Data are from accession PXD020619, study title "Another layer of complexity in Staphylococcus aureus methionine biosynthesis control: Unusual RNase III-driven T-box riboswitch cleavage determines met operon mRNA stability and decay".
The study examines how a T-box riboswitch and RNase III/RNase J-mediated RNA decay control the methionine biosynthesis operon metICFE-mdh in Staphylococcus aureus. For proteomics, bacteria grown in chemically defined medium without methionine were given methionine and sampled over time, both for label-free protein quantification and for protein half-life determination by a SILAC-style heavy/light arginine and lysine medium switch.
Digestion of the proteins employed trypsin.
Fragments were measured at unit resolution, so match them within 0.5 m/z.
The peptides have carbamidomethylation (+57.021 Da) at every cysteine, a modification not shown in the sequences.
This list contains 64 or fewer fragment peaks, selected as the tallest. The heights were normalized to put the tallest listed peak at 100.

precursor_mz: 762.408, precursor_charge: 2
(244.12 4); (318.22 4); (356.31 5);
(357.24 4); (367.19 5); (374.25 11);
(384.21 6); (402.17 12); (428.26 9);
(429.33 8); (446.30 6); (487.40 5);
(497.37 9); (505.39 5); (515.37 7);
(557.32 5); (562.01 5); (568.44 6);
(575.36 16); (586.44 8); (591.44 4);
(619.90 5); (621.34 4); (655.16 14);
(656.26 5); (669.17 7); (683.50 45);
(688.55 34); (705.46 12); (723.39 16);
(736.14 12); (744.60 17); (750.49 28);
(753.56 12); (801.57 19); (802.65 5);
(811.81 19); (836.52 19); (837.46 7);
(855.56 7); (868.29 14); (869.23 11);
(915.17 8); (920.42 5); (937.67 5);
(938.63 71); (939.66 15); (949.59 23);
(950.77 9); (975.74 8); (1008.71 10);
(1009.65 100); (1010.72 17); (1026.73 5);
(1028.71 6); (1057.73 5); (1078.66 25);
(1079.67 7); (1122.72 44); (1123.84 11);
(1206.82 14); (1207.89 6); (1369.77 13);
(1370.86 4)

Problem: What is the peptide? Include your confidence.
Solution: {"SAGWIAHILEQYK(+8)": "99%"}

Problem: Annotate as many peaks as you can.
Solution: {"y2": 318.22, "a4": 374.25, "b4-H2O": 384.21, "b4": 402.17, "y3-H2O": 428.26, "y3": 446.30, "a5": 487.40, "b5-H2O": 497.37, "y8++": 505.39, "b5": 515.37, "y4-H2O": 557.32, "y9++": 562.01, "b6-H2O": 568.44, "y4": 575.36, "b6": 586.44, "y10++": 655.16, "y11++": 683.50, "y5": 688.55, "b7-H2O": 705.46, "b7": 723.39, "parent-H2O++": 753.56, "y6": 801.57, "y6 iso1": 802.65, "b8": 836.52, "b8 iso1": 837.46, "y7": 938.63, "y7 iso1": 939.66, "b9": 949.59, "b9 iso1": 950.77, "y8": 1009.65, "y8 iso1": 1010.72, "b10": 1078.66, "b10 iso1": 1079.67, "y9": 1122.72, "y9 iso1": 1123.84, "b11": 1206.82, "b11 iso1": 1207.89, "b12": 1369.77, "b12 iso1": 1370.86}

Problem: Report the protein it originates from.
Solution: Citrate synthase (citZ, A0A0H3K8Z0), residues 335 to 347.

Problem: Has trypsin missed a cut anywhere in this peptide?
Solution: No site was missed.